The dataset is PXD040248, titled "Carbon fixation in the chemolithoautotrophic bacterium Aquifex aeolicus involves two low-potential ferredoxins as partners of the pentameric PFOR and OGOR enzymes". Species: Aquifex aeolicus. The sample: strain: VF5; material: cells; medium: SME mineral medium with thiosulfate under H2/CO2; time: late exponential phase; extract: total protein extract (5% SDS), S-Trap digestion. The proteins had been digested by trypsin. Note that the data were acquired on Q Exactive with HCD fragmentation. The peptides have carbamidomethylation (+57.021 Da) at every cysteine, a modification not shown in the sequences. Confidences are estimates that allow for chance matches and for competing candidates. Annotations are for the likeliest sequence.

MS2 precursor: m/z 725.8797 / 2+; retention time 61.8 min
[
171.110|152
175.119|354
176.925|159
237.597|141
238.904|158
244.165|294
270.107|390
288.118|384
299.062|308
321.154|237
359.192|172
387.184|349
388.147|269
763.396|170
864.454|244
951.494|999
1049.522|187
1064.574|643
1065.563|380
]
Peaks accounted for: 244.165 is y2 +PK, 763.396 is y6, 864.454 is y7 +T, 951.494 is y8 +S, 1064.574 is y9 +I, 288.118 is b3 +ASE, 387.184 is b4 +V, 270.107 is b3-H2O, 359.192 is a4
Top candidate: ASEVISTTDRFPK - confident, 99%
Modifications: none; Molecular formula: C63H103N17O22; Monoisotopic mass: 1449.7464 Da; Precursor error: -1.0 ppm; Intensity explained: 61%; Cleavages seen: 6 of 12; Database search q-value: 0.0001; Source protein: Arginine biosynthesis bifunctional protein ArgJ (argJ, O67100); Location: 135-147; Taxon: Aquifex aeolicus; Measured neutral mass: 1449.745 Da; Residues the ladder does not order: A1-E3, T8-F11, P12-K13